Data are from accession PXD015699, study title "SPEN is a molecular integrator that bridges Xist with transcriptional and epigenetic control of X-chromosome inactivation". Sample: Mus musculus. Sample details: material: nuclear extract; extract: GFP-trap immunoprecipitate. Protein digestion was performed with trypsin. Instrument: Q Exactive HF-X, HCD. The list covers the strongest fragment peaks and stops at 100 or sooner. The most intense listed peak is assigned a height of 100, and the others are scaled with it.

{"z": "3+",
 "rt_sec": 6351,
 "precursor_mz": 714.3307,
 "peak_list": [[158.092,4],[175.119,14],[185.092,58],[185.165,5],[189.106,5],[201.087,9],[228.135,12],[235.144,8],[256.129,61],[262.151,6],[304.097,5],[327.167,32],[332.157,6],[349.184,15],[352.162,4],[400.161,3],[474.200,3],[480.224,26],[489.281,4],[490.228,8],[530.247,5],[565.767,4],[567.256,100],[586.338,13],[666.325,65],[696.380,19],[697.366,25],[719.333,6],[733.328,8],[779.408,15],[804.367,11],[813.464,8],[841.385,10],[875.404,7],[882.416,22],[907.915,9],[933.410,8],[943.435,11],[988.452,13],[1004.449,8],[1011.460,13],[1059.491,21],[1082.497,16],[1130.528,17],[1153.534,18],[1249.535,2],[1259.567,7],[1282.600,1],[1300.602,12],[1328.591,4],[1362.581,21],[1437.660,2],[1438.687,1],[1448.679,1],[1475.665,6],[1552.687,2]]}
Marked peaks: y1 +R at 175.12, y2 +S at 262.15, y3 +S at 349.18, y4 +M at 480.22, y5 +S at 567.26, y6 +V at 666.33, y7 +L at 779.41, y8 +C at 882.42, y9 +E at 1011.46, y10 +A at 1082.50, y11 +A at 1153.53, y12 +F at 1300.60, y13 +H at 1437.66, y13²⁺ at 719.33, y14 +D at 1552.69, y16²⁺ +YV at 907.92, y17²⁺ +A at 943.44, b2 +(ac)-AA at 185.09, b3 +A at 256.13, b4 +A at 327.17, b5 +Y at 490.23, b8 +VDH at 841.39, b9 +F at 988.45, b10 +A at 1059.49, b10²⁺ at 530.25, b11 +A at 1130.53, b11²⁺ at 565.77, b12 +E at 1259.57, b13 +C at 1362.58, b14 +L at 1475.67, y1-NH3 at 158.09, y3-NH3 at 332.16, y12-H2O at 1282.60, a3 at 228.14, int. AE at 201.09, int. AEC at 304.10, int. VDH at 352.16, int. DHF at 400.16
Assignment: (ac)-AAAAYVDHFAAECLVSMSSR
Chance of being right: 0.99
Modified residues: acetylation on the N-terminus | Monoisotopic mass: 2139.9718 Da | Mass error: -0.7 ppm | Matched intensity: 83% | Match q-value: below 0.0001 | Taxon: Mus musculus